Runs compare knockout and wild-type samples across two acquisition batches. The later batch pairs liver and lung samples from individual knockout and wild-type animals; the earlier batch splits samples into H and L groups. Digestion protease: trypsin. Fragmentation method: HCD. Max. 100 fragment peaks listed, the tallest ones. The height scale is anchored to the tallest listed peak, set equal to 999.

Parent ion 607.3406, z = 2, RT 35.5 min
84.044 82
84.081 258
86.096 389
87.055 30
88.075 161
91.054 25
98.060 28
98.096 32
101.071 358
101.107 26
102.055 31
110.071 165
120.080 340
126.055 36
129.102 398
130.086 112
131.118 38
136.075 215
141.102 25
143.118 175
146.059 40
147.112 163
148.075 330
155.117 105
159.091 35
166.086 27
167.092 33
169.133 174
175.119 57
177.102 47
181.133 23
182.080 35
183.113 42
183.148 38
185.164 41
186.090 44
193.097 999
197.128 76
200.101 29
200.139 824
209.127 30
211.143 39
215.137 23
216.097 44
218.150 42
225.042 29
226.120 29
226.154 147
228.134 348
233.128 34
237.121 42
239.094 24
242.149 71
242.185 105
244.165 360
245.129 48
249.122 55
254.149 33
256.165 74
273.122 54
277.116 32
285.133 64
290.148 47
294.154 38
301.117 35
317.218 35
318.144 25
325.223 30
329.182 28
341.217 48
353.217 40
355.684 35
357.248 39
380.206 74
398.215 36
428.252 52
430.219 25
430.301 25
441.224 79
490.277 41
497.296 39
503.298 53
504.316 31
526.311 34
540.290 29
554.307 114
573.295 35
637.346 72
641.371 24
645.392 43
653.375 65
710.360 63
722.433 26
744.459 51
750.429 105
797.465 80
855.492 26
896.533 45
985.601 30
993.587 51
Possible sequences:
#1 [Carbamidomethyl]-YPVGVHFLPK | 75%
Precursor neutral mass: 1212.667 Da
Interpreted peaks: imm. K-17 84.081 | imm. L/I 86.096 | imm. K 101.107 | imm. H 110.071 | imm. F 120.080 | y1-18 129.102 | y1-17 130.086 | imm. Y 136.075 | y1 147.112 | a1 193.097 | y2-18 226.154 | y2 244.165 | internal PVG 254.149 | internal VGV 256.165 | a2 290.148 | internal GVH 294.154 | b2 318.144 | internal PVGV 353.217 | b6^2+ 355.684 | y3 357.248 | internal HFL 398.215 | internal GVHF 441.224 | internal PVGVH 490.277 | y9^2+ 497.296 | y4 504.316 | internal PVGVHF 637.346 | y5 641.371 | b6 710.360 | y7 797.465 | y8 896.533 | y9 993.587